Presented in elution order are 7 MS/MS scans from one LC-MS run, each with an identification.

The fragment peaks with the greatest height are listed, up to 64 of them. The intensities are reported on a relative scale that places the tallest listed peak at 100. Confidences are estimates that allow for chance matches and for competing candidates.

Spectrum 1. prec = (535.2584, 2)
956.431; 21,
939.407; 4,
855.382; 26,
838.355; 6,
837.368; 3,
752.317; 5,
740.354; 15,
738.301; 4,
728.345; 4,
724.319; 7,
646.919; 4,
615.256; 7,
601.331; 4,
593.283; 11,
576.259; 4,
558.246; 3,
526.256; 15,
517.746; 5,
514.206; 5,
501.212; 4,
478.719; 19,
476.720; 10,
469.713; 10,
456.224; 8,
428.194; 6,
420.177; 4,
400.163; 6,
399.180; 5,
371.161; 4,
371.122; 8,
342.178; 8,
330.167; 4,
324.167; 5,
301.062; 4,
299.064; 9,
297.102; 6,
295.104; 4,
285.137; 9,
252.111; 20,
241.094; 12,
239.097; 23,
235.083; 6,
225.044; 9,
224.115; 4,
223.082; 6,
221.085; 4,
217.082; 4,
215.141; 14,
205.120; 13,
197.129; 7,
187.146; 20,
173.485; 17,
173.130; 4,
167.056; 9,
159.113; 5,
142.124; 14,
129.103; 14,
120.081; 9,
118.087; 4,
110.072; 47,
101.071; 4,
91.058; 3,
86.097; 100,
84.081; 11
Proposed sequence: ITDFHNHSV (firm, 99%)
Molecular formula: C47H68N14O15
Precursor error: +3.2 ppm
Order not fixed by the main ion series: none
Fragment assignments: 86.097 immonium L/I, 110.072 immonium H, 118.087 y1, 120.081 immonium F, 187.146 a2, 197.129 b2-H2O, 205.120 y2, 215.141 b2, 217.082 internal-TD, 224.115 internal-HN-CO, 252.111 internal-HN, 285.137 internal-FH, 324.167 y3-H2O, 330.167 b3, 342.178 y3, 399.180 internal-FHN, 400.163 internal-DFH, 428.194 y7++, 456.224 y4, 469.713 y8-H2O++, 476.720 b8++, 478.719 y8++, 501.212 internal-TDFH, 514.206 internal-DFHN, 526.256 precursor-H2O++, 576.259 y5-NH3, 593.283 y5, 728.345 b6, 740.354 y6, 837.368 y7-H2O, 838.355 y7-NH3, 855.382 y7, 939.407 y8-NH3, 956.431 y8

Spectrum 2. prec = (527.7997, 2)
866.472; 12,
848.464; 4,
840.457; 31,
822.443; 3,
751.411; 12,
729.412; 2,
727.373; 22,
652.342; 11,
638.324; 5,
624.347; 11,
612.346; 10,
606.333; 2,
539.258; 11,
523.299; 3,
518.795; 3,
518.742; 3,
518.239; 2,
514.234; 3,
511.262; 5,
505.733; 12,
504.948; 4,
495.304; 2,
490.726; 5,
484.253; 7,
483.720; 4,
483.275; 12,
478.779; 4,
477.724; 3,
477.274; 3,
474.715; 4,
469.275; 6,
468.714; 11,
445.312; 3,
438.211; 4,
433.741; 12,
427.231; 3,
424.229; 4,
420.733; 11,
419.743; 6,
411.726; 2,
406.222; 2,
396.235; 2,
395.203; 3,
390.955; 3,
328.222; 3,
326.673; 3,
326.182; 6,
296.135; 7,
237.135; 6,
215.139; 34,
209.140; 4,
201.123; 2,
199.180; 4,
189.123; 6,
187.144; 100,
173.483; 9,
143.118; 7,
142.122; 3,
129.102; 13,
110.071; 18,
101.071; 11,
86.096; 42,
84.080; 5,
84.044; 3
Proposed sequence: TLIDKGTHVA (firm, 99%)
Molecular formula: C46H79N13O15
Precursor error: +2.8 ppm
Order not fixed by the main ion series: none
Fragment assignments: 84.080 immonium K-NH3, 86.096 immonium L/I, 110.071 immonium H, 187.144 a2, 189.123 y2, 209.140 internal-HV-CO, 215.139 b2, 237.135 internal-HV, 296.135 internal-GTH, 326.182 y3, 328.222 b3, 395.203 internal-GTHV, 411.726 y8-H2O++, 420.733 y8++, 424.229 internal-KGTH, 427.231 y4, 433.741 b8++, 477.274 y9++, 483.275 b9++, 484.253 y5, 518.795 precursor-H2O++, 612.346 y6, 727.373 y7, 729.412 b7, 822.443 y8-H2O, 840.457 y8, 848.464 b8-H2O, 866.472 b8

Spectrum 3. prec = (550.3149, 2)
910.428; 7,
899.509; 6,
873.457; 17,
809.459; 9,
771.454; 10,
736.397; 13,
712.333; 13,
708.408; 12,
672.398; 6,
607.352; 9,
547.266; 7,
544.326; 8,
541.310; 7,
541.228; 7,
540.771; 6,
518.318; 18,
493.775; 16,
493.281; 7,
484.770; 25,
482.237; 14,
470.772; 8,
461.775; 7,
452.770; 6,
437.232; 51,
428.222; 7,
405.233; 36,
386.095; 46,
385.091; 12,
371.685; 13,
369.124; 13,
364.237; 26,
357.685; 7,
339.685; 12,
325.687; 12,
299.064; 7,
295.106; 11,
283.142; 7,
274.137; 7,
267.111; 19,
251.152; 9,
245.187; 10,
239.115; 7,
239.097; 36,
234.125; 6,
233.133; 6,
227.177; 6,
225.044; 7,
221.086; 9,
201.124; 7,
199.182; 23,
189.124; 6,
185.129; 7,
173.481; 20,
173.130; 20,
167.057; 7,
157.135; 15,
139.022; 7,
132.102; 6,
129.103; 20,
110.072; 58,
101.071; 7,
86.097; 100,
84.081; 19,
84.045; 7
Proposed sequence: ILHESKM(ox)LL (firm, 99%)
Molecular formula: C49H86N12O14S
Precursor error: +4.1 ppm
Order not fixed by the main ion series: S5-K6
Fragment assignments: 84.045 immonium E-H2O, 84.081 immonium K-NH3, 86.097 immonium L/I, 110.072 immonium H, 132.102 y1, 199.182 a2, 227.177 b2, 239.115 internal-HE-CO, 245.187 y2, 251.152 internal-LH, 267.111 internal-HE, 364.237 b3, 405.233 y7-CH4SO++, 428.222 b7++, 437.232 y7++, 461.775 y8-CH4SO++, 482.237 internal-HESK, 484.770 b8++, 493.281 b4, 493.775 y8++, 518.318 precursor-CH4SO++, 541.310 precursor-H2O++, 607.352 y5, 672.398 y6-CH4SO, 708.408 b6, 736.397 y6, 809.459 y7-CH4SO, 873.457 y7

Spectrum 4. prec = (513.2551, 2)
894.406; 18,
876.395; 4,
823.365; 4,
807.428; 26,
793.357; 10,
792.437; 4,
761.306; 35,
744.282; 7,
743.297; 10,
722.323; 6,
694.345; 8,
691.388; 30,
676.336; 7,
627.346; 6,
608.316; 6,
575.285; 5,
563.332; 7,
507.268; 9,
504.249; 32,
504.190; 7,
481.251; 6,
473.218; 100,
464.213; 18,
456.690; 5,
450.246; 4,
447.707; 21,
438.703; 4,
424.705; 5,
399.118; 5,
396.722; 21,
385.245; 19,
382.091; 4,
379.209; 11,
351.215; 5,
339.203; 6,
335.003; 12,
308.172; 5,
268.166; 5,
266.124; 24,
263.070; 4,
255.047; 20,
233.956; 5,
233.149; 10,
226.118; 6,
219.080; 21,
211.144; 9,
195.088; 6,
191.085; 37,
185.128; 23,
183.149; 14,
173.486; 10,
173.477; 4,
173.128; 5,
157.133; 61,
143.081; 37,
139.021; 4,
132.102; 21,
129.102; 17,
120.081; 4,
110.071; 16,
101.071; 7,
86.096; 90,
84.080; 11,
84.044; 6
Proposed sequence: SMLKDM(ox)ATI (firm, 99%)
Molecular formula: C42H76N10O15S2
Precursor error: +2.3 ppm
Order not fixed by the main ion series: S1-M2, K4-D5
Fragment assignments: 84.080 immonium K-NH3, 86.096 immonium L/I, 132.102 y1, 191.085 a2, 219.080 b2, 233.149 y2, 438.703 b8-H2O++, 447.707 b8++, 504.249 precursor-H2O++, 575.285 b5, 676.336 y6-H2O, 694.345 y6, 722.323 b6, 793.357 b7, 807.428 y7, 876.395 b8-H2O, 894.406 b8

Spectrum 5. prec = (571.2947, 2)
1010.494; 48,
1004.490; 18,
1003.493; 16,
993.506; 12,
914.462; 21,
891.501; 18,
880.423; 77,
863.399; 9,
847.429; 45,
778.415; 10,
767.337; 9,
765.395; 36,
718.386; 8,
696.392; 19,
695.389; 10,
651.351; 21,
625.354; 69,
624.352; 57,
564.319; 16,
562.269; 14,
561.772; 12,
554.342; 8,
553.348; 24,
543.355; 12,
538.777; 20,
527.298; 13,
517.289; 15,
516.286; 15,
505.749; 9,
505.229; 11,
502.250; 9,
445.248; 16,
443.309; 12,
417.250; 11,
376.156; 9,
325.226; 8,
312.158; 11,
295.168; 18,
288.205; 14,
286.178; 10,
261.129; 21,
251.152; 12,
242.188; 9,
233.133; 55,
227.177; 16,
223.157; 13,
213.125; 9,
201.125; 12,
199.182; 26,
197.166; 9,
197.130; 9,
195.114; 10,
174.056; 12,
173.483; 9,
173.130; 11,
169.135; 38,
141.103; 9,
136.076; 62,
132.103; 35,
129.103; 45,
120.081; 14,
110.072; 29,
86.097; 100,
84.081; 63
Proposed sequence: KLM(ox)VTEEYI (firm, 99%)
Molecular formula: C51H84N10O17S
Precursor error: +1.0 ppm
Order not fixed by the main ion series: K1-L2, M3-E6
Fragment assignments: 84.081 immonium K-NH3, 86.097 immonium L/I, 132.103 y1, 136.076 immonium Y, 242.188 b2, 295.168 y2, 325.226 b3-CH4SO, 505.749 b8++, 718.386 b6, 847.429 b7, 1010.494 b8
Likely interfering peptide: M(ox)LDNSFERL [z=2] - 261.129 b2, 288.205 y2, 376.156 b3, 417.250 y3, 564.319 y4, 651.351 y5, 765.395 y6, 880.423 y7, 993.506 y8

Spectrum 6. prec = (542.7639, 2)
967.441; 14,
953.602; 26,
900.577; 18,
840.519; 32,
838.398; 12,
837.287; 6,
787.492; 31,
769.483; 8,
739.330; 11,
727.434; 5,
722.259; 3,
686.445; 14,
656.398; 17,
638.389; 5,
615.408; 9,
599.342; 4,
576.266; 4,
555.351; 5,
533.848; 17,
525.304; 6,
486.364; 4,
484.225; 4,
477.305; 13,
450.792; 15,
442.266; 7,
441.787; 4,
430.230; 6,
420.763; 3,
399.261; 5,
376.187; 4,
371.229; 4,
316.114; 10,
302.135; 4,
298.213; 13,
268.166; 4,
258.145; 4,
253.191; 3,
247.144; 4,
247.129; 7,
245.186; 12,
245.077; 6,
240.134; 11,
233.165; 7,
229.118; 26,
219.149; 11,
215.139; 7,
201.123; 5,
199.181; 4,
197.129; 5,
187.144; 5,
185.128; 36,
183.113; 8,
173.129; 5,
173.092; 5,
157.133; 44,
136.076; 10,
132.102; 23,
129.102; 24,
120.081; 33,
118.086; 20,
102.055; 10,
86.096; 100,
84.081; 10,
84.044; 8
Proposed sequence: FIDEAYVEV (firm, 99%)
Molecular formula: C51H73N9O17
Precursor error: +0.7 ppm
Order not fixed by the main ion series: F1-D3, E4-A5
Fragment assignments: 84.044 immonium E-H2O, 86.096 immonium L/I, 102.055 immonium E, 118.086 y1, 120.081 immonium F, 136.076 immonium Y, 229.118 y2-H2O, 233.165 a2, 247.129 y2, 316.114 internal-DEA, 376.187 b3, 576.266 b5, 739.330 b6, 838.398 b7, 967.441 b8

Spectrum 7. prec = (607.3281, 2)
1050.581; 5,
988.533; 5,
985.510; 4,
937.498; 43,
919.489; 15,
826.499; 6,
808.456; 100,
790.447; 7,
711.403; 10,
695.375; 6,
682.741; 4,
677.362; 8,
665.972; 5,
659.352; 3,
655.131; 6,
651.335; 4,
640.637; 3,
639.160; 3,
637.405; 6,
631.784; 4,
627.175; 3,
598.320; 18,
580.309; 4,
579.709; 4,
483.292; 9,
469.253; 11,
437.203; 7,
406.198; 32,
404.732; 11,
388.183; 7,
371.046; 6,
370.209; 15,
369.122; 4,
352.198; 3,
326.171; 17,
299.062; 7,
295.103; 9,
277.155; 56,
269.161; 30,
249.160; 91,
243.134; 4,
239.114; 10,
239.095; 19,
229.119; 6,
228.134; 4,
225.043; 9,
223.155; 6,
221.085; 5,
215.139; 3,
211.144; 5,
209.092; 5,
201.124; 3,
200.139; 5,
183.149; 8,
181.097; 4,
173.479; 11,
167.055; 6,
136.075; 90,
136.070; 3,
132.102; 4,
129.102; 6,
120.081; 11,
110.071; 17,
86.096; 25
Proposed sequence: YLEPLDLTHI (firm, 99%)
Molecular formula: C57H88N12O17
Precursor error: +2.1 ppm
Order not fixed by the main ion series: none
Fragment assignments: 86.096 immonium L/I, 110.071 immonium H, 132.102 y1, 136.075 immonium Y, 183.149 internal-PL-CO, 201.124 internal-LD-CO, 211.144 internal-PL, 215.139 internal-LT, 229.119 internal-LD, 239.114 internal-TH, 243.134 internal-LE, 249.160 a2, 269.161 y2, 277.155 b2, 326.171 internal-PLD, 352.198 y3-H2O, 370.209 y3, 388.183 b3-H2O, 404.732 y7++, 406.198 b3, 469.253 y8++, 483.292 y4, 580.309 y5-H2O, 598.320 y5, 677.362 internal-PLDLTH, 711.403 y6, 790.447 y7-H2O, 808.456 y7, 919.489 y8-H2O, 937.498 y8, 1050.581 y9

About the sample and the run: Organism of origin: Homo sapiens. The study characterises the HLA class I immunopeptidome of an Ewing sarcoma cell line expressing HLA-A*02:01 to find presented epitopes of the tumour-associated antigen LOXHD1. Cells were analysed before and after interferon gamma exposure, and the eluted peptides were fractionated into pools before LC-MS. Recorded for this sample: run type: fraction series; strain: SK-N-MC expressing HLA-A*02:01; material: cells; health: Ewing sarcoma; treatment: interferon gamma; dose: 100 IU/mL; time: 24 h; extract: HLA class I peptides (bb7.2 immunoprecipitation); fraction: 2. Digestion: none; peptides measured without protease treatment. The fragmentation method was HCD, and the measurements were made on Orbitrap Fusion.